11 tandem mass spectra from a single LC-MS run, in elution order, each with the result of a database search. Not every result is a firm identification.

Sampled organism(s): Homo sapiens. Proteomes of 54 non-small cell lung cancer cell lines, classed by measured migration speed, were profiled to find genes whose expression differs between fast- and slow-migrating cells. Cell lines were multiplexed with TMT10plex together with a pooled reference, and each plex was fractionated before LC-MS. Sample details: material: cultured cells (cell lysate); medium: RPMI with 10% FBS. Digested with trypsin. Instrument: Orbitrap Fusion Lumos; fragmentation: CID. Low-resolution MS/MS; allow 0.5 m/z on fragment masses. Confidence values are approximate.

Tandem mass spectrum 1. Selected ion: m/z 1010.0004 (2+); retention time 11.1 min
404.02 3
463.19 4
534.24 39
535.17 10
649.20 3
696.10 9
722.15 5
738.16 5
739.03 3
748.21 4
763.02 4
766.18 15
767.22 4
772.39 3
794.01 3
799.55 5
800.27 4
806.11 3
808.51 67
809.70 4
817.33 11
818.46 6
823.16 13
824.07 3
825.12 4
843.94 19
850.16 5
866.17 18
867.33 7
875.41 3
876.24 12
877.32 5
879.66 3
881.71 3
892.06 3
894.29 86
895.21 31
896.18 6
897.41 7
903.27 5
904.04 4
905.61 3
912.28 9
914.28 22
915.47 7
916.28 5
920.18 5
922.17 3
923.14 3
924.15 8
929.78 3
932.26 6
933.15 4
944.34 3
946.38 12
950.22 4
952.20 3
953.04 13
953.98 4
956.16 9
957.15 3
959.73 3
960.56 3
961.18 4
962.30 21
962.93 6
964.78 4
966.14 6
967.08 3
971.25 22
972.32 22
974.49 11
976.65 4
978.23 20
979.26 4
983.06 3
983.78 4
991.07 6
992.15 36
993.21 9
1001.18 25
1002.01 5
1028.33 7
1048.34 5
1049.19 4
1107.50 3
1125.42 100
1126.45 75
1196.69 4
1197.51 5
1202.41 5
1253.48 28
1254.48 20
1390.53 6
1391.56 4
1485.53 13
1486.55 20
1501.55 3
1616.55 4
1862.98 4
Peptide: ATC[+57.0215]APQHGAPGPGPADASK[+229.1629]
Conf.: 0.99
Also possible: none in contention
Modified residues: carbamidomethylation on C3 and a TMT 6/10/11-plex tag on K19; Bonds covered: 13 of 18; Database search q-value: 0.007; Observed mass: 2017.986 Da; Order not shown by the fragments: T2-C3, P5-Q6, P12-G13, P14-A15, S18-K19
Peaks accounted for: b4 404.02, y2 463.19, y3 534.24, y3 isotope 535.17, y4 649.20, y13++ 696.10, a7 738.16, b7-H2O 748.21, b7 766.18, b7 isotope 767.22, y6-NH3 800.27, b8-NH3 806.11, y15++ 808.51, y6 817.33, y6 isotope 818.46, b8 823.16, b8 isotope 824.07, y16++ 843.94, a9 866.17, b9-H2O 876.24, b9 894.29, b9 isotope 895.21, y8 971.25, y18++ 974.49, parent-H2O++ 1001.18, y9 1028.33, b11 1048.34, b11 isotope 1049.19, y10-H2O 1107.50, y10 1125.42, y10 isotope 1126.45, b13 1202.41, y12 1253.48, y12 isotope 1254.48, y13 1390.53, y13 isotope 1391.56, b16 1485.53, y14-NH3 1501.55

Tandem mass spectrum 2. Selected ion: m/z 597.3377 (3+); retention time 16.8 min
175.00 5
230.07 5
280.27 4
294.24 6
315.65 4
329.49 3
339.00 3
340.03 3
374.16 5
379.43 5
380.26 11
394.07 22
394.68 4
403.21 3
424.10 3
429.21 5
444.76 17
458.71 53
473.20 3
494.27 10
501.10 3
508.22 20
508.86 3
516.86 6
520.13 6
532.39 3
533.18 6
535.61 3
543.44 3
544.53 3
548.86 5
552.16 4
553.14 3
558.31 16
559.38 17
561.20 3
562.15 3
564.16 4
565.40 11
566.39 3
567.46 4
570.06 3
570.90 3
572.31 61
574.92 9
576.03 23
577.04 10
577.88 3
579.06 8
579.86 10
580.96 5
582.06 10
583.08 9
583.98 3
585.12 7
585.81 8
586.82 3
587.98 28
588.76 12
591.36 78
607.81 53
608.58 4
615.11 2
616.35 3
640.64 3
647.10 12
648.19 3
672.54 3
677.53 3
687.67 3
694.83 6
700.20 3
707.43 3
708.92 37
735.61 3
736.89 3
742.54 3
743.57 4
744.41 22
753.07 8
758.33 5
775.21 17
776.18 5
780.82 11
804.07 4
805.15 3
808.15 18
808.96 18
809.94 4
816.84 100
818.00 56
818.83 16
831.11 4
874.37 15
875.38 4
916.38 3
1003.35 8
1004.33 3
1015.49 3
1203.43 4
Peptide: [+229.1629]-K[+229.1629]AEEVQAW[+15.9949]AQR
Conf.: 0.75
Also possible: none in contention
Observed mass: 1788.991 Da
Peaks accounted for: y1 175.00, y3 374.16, b3++ 394.07, b4++ 458.71, b5++ 508.22, a1 559.38, b6++ 572.31, y4 576.03, y4 isotope 577.04, parent-H2O+++ 591.36, b7++ 607.81, y5 647.10, y5 isotope 648.19, b8++ 708.92, b9++ 744.41, y6 775.21, y6 isotope 776.18, b10++ 808.15, y7 874.37, y7 isotope 875.38, b4 916.38, y8 1003.35, y8 isotope 1004.33, b5 1015.49, y10 1203.43

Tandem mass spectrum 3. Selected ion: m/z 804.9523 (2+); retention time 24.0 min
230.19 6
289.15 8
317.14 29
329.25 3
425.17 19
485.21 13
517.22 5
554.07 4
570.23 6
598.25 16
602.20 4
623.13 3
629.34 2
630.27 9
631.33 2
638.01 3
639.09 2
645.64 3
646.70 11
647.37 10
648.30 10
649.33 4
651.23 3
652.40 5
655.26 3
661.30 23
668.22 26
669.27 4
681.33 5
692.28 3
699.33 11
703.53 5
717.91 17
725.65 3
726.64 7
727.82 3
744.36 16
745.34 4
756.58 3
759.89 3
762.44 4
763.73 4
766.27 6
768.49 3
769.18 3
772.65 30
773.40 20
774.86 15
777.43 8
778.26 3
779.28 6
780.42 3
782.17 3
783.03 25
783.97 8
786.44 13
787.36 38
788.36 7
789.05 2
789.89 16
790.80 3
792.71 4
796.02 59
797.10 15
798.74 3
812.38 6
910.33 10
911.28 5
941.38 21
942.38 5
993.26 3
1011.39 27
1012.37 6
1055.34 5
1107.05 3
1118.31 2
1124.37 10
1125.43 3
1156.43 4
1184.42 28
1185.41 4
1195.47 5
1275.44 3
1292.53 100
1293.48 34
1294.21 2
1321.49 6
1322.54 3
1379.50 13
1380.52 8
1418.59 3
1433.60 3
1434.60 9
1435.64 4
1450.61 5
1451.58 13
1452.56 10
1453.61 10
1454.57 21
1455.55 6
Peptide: [+229.1629]-SPALTIENEHIR
Conf.: 0.99
Also possible: none in contention
Modified residues: a TMT 6/10/11-plex tag on the N-terminus; Bonds covered: 10 of 11; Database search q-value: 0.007; Observed mass: 1607.890 Da; Order not shown by the fragments: N8-E9
Peaks accounted for: a1 289.15, b1 317.14, y3 425.17, b3 485.21, a4 570.23, b4 598.25, y11++ 646.70, y5-NH3 651.23, b10++ 661.30, y5 668.22, y5 isotope 669.27, b5-H2O 681.33, b5 699.33, b11++ 717.91, y6-H2O 779.28, y6-H2O isotope 780.42, parent-H2O++ 796.02, b6 812.38, y7 910.33, y7 isotope 911.28, b7 941.38, b7 isotope 942.38, y8 1011.39, y8 isotope 1012.37, y9 1124.37, y9 isotope 1125.43, b9 1184.42, b9 isotope 1185.41, y10 1195.47, y11 1292.53, y11 isotope 1293.48, b10 1321.49, b10 isotope 1322.54, b11 1434.60, b11 isotope 1435.64

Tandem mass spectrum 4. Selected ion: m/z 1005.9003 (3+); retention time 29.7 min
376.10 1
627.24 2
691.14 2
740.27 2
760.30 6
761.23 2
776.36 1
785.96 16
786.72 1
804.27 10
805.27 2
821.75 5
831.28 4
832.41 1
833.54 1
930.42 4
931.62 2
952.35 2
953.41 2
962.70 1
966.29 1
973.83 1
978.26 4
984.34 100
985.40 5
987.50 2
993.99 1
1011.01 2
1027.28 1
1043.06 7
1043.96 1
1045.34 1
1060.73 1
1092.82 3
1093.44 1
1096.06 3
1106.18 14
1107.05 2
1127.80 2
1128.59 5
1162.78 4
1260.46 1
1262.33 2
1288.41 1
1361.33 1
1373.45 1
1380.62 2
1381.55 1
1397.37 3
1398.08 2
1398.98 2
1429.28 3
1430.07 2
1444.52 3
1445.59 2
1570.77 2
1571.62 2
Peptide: [+229.1629]-DM[+15.9949]AQLPETEIAPAK[+229.1629]DVAPSTVK[+229.1629] via the M+1 peak
Conf.: 0.99
Also possible: none in contention
Modified residues: a TMT 6/10/11-plex tag on the N-terminus, oxidation on M2, a TMT 6/10/11-plex tag on K14 and a TMT 6/10/11-plex tag on K22; Bonds covered: 7 of 21; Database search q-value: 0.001; Observed mass: 3014.679 Da (M+1 peak); Order not shown by the fragments: D1-Q4, P6-E9, I10-A11, P12-D15, P18-K22
Peaks accounted for: y5 760.30, y5 isotope 761.23, y11++ 785.96, b5 804.27, b5 isotope 805.27, y6 831.28, y6 isotope 832.41, y7 930.42, y7 isotope 931.62, y15-H2O++ or y15-NH3++ 984.34, b15++ 1043.06, y17++ 1106.18, y18++ 1162.78, b9 1260.46, b11 1444.52, b11 isotope 1445.59, y11 1570.77, y11 isotope 1571.62

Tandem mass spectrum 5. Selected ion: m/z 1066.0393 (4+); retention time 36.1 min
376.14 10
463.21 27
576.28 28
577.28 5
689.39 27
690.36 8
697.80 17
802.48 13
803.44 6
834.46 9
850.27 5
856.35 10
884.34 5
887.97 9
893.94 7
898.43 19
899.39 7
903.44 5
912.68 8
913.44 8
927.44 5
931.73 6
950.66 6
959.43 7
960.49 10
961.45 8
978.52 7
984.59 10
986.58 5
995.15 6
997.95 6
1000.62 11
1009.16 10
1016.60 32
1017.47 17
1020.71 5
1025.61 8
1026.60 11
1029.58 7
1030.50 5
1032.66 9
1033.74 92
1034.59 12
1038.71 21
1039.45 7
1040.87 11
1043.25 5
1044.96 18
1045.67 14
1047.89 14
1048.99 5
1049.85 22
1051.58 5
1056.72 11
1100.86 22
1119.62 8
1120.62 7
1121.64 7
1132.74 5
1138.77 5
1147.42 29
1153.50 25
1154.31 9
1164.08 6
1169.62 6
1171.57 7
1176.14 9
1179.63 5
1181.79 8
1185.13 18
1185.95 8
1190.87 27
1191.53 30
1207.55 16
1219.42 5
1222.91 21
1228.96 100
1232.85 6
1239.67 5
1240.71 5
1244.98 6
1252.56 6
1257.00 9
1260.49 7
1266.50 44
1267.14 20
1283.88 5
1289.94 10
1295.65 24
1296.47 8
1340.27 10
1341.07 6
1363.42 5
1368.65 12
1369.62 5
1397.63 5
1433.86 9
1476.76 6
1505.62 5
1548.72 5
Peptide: [+229.1629]-K[+229.1629]EC[+57.0215]ENC[+57.0215]DC[+57.0215]LQGFQLTHSLGGGTGSGM[+15.9949]GTLLISK[+229.1629] via the M+2 peak
Conf.: 0.65
Also possible: [+229.1629]-K[+229.1629]EC[+57.0215]ENC[+57.0215]DC[+57.0215]LQ[+0.9840]GFQLTHSLGGGTGSGM[+15.9949]GTLLISK[+229.1629] via the M+1 peak (confidence 0.15); [+229.1629]-K[+229.1629]EC[+57.0215]ENC[+57.0215]DC[+57.0215]LQGFQ[+0.9840]LTHSLGGGTGSGM[+15.9949]GTLLISK[+229.1629] via the M+1 peak (confidence 0.15)
Observed mass: 4260.128 Da (M+2 peak)
Peaks accounted for, assuming the first: y1 376.14, y2 463.21, y3 576.28, y3 isotope 577.28, y4 689.39, y4 isotope 690.36, b7++ 697.80, y5 802.48, y5 isotope 803.44, b9++ 834.46, b17+++ 856.35, b10++ 898.43, y6 903.44, y18++ 959.43, y7 960.49, y7 isotope 961.45, b22+++ 984.59, b12++ 1000.62, b24+++ 1032.66, b15++ 1171.57, b30+++ 1228.96, y23++ 1232.85, b31+++ 1266.50, b18++ 1340.27, b19++ 1368.65

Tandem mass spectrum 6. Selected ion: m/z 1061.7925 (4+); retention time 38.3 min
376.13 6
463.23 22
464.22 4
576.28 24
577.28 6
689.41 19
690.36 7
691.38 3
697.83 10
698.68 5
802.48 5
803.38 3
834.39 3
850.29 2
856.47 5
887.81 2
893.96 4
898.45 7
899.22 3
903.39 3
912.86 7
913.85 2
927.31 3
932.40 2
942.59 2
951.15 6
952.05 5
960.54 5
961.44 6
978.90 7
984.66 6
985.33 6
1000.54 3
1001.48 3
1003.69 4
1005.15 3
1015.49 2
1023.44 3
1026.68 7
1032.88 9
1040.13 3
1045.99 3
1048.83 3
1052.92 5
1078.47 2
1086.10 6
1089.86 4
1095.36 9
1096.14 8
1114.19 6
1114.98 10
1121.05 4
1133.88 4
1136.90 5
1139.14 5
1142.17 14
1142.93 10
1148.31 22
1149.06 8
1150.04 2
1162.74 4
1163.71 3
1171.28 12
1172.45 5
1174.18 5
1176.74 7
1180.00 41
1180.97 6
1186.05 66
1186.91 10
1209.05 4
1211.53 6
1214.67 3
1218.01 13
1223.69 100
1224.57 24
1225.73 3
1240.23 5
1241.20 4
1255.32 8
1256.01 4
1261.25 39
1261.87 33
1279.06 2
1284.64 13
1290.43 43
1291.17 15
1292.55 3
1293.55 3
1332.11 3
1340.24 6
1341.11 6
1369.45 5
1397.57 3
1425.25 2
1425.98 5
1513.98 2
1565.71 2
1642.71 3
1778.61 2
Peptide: [+229.1629]-K[+229.1629]EC[+57.0215]ENC[+57.0215]DC[+57.0215]LQGFQLTHSLGGGTGSGMGTLLISK[+229.1629] via the M+1 peak
Conf.: 0.90
Also possible: none in contention
Modified residues: a TMT 6/10/11-plex tag on the N-terminus, a TMT 6/10/11-plex tag on K1, carbamidomethylation on C3, carbamidomethylation on C6, carbamidomethylation on C8 and a TMT 6/10/11-plex tag on K33; Bonds covered: 8 of 32; Observed mass: 4243.141 Da (M+1 peak); Order not shown by the fragments: K1-D7, C8-L18, G19-M26, G27-T28
Peaks accounted for: y1 376.13, y2 463.23, y2 isotope 464.22, y3 576.28, y3 isotope 577.28, y4 689.41, y4 isotope 690.36, b7++ or y12++ 697.83, y5 802.48, y5 isotope 803.38, y7 960.54, b26+++ 1095.36, b28-H2O+++ or b28-NH3+++ 1142.17, b29+++ 1186.05, b30+++ 1223.69, b31+++ 1261.25, b32+++ 1290.43, b18++ 1340.24, y26++ 1425.25

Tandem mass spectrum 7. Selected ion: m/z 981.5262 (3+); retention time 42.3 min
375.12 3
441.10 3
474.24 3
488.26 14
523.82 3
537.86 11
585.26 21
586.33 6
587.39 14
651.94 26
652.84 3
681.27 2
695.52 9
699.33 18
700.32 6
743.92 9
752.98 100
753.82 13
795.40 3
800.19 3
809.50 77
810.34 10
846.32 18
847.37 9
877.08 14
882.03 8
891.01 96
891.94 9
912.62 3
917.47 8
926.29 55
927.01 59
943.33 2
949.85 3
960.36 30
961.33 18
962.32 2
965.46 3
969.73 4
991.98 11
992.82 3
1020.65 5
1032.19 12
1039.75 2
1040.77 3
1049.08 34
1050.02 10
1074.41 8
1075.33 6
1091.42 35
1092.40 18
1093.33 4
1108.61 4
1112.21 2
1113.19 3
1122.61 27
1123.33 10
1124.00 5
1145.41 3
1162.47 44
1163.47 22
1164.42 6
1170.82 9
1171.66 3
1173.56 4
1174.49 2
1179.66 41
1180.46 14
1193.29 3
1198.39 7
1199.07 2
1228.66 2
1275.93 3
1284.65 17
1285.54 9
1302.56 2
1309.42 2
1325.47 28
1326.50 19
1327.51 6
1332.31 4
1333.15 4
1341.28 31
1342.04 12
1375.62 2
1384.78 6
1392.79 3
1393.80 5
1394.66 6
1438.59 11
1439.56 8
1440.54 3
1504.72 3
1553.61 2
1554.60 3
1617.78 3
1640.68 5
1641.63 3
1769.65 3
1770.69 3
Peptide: [+229.1629]-K[+229.1629]GW[+15.9949]EVVESDLYAMNFNPIISR
Conf.: 0.55
Also possible: none in contention
Observed mass: 2941.557 Da
Peaks accounted for: y3 375.12, y4 or b4++ 488.26, b5++ 537.86, y5 585.26, y5 isotope 586.33, b1 or b6++ 587.39, b7++ 651.94, y6-H2O 681.27, b8++ 695.52, y6 699.33, y6 isotope 700.32, b9++ 752.98, b10++ 809.50, y7 846.32, y7 isotope 847.37, b11++ 891.01, b12-H2O++ 917.47, b12++ 926.29, y8-NH3 943.33, y8 960.36, y8 isotope 961.33, b13++ 991.98, y18++ or b14++ 1049.08, y9 1091.42, y9 isotope 1092.40, b15++ 1122.61, y10-NH3 1145.41, y10 1162.47, y10 isotope 1163.47, b6 1173.56, b6 isotope 1174.49, b16++ 1179.66, b18++ or b7-H2O 1284.65, b7 1302.56, y11 1325.47, y11 isotope 1326.50, b19++ 1341.28, b20-H2O++ 1375.62, b20++ 1384.78, y12 1438.59, y12 isotope 1439.56, b9 1504.72, y13 1553.61, y13 isotope 1554.60, b10 1617.78, y14 1640.68, y14 isotope 1641.63, y15 1769.65, y15 isotope 1770.69

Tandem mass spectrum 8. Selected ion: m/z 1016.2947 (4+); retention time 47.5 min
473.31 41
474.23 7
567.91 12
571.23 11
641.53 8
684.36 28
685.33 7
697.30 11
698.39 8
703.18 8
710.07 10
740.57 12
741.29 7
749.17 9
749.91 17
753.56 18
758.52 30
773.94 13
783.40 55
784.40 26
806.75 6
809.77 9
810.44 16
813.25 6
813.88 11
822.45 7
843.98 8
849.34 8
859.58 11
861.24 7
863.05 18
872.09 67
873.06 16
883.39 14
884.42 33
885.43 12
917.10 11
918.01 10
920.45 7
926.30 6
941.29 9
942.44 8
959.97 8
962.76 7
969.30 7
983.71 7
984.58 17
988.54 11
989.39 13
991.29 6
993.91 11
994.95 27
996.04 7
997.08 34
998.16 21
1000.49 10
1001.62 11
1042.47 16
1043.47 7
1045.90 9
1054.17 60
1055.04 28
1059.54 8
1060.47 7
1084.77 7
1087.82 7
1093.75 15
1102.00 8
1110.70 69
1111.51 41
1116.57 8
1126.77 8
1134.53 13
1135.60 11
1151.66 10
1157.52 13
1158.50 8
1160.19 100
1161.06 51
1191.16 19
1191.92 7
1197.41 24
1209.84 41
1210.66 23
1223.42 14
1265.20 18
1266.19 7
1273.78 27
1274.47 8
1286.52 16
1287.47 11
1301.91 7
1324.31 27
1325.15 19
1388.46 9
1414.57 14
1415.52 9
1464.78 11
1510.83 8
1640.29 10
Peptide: [+229.1629]-AVGNIVTGTDEQTQVVLNC[+57.0215]DVLSHFPNLLSHPK[+229.1629] via the M+1 peak
Conf.: 0.60
Also possible: [+229.1629]-AVGNIVTGTDEQ[+0.9840]TQVVLNC[+57.0215]DVLSHFPNLLSHPK[+229.1629] (confidence 0.10); [+229.1629]-AVGNIVTGTDEQTQVVLN[+0.9840]C[+57.0215]DVLSHFPNLLSHPK[+229.1629] (confidence 0.10); [+229.1629]-AVGNIVTGTDEQTQ[+0.9840]VVLNC[+57.0215]DVLSHFPNLLSHPK[+229.1629] (confidence 0.05)
Observed mass: 4061.150 Da (M+1 peak)
Peaks accounted for, assuming the first: y2 473.31, y2 isotope 474.23, y8++ 567.91, b4 571.23, y9++ 641.53, b5 684.36, b5 isotope 685.33, y4 697.30, y16+++ 703.18, y10++ 710.07, y11++ 753.56, y18+++ 773.94, b6 783.40, b6 isotope 784.40, y5 810.44, y13++ 859.58, b15++ 872.09, y21+++ 883.39, b7 884.42, b7 isotope 885.43, y14++ 917.10, y15++ 997.08, b9 1042.47, b9 isotope 1043.47, y16++ 1054.17, y27+++ 1093.75, y17++ 1110.70, y8-H2O 1116.57, y28+++ 1126.77, y8 1134.53, y8 isotope 1135.60, b10 1157.52, b10 isotope 1158.50, y18++ 1160.19, y19++ 1209.84, y20++ 1273.78, b11 1286.52, b11 isotope 1287.47, y21++ 1324.31, y22++ 1388.46, b12 1414.57, b12 isotope 1415.52, y27++ 1640.29

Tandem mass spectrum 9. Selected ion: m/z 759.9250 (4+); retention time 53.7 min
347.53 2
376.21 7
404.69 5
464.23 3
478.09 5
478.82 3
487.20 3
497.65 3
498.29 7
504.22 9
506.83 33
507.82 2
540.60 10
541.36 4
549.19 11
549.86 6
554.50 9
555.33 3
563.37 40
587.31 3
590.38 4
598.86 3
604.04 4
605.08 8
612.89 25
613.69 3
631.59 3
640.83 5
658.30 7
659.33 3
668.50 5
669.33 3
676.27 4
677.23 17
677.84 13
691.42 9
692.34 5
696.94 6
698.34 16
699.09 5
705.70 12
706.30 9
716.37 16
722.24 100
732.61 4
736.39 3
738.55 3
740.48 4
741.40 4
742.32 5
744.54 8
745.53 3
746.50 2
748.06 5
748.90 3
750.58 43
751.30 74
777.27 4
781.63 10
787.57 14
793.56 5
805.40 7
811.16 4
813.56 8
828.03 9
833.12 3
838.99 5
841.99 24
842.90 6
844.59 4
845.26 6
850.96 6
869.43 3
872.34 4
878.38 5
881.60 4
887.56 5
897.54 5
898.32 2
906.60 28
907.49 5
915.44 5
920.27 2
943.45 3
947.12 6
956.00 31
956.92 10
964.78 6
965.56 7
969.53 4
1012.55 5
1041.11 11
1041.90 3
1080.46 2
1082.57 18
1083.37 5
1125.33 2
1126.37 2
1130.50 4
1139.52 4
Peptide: no reliable match
Observed mass: 3035.671 Da

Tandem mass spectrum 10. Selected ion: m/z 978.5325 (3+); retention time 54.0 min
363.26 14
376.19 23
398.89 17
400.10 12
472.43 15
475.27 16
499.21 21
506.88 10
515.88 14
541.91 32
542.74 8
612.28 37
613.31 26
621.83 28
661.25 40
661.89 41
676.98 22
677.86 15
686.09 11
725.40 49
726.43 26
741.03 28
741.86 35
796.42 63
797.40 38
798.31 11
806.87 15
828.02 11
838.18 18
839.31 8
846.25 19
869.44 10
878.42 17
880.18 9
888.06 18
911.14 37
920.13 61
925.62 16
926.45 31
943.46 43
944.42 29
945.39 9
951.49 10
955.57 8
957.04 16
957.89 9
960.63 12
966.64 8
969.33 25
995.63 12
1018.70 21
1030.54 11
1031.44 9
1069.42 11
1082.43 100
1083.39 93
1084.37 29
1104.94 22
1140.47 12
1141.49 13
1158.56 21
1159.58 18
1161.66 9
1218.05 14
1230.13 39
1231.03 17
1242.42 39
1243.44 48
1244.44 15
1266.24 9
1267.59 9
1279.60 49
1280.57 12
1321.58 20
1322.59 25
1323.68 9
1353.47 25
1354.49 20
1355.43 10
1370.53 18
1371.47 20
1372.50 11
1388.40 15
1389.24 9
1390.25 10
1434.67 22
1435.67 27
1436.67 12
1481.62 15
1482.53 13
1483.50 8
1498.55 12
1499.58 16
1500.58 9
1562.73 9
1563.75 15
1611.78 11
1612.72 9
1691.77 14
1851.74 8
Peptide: no confident match
Observed mass: 2932.576 Da

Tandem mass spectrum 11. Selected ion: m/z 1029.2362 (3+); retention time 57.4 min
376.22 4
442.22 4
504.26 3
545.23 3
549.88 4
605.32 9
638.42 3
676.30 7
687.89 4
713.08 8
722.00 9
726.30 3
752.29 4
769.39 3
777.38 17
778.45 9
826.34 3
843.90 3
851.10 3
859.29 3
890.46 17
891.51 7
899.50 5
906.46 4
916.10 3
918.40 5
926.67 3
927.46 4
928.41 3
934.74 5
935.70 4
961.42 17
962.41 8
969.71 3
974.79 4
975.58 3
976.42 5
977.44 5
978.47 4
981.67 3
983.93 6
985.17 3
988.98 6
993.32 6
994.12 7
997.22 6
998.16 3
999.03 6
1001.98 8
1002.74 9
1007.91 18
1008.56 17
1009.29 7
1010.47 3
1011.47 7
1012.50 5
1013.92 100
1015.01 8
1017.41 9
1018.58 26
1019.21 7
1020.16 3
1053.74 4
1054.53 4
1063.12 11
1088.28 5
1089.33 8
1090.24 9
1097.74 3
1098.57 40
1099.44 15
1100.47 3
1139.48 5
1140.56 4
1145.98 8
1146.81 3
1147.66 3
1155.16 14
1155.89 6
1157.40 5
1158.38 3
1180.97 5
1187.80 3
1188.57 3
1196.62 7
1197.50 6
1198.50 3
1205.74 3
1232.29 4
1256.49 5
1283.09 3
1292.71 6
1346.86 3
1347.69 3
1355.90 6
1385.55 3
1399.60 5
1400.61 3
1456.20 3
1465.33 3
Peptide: no reliable match
Observed mass: 3084.687 Da